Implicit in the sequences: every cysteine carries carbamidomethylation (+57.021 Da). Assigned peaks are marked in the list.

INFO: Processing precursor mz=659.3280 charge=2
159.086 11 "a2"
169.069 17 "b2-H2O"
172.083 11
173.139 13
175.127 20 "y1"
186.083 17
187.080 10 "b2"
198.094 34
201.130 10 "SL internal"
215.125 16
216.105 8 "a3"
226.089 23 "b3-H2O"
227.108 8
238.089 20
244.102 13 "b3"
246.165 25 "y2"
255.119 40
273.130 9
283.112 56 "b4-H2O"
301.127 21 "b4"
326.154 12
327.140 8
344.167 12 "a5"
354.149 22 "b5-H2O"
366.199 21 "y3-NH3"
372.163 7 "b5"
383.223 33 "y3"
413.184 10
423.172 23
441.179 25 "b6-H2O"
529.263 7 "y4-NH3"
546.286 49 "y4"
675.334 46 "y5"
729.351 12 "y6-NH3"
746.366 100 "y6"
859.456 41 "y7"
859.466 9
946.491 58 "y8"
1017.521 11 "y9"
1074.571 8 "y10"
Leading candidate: EGGGASLAEYHAR
Confidence: confident, 99%
Modified residues: none | Mass error: +23.1 ppm | Share of listed intensity explained: 74% | Protein: Apolipoprotein A-I (APOA1, P02648) | Position in protein: 206-218 | Protein's organism: Canis lupus | Measured neutral mass: 1316.641 Da | Residues whose order the peaks leave open: E1-G2

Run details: Species of origin: Canis lupus familiaris. Sample conditions: material: blood plasma (pooled within group); health: diabetes mellitus; time: day 0; method: nano-LC C18, positive mode, Q-TOF compact, label-free. The protein sample was treated with trypsin for digestion.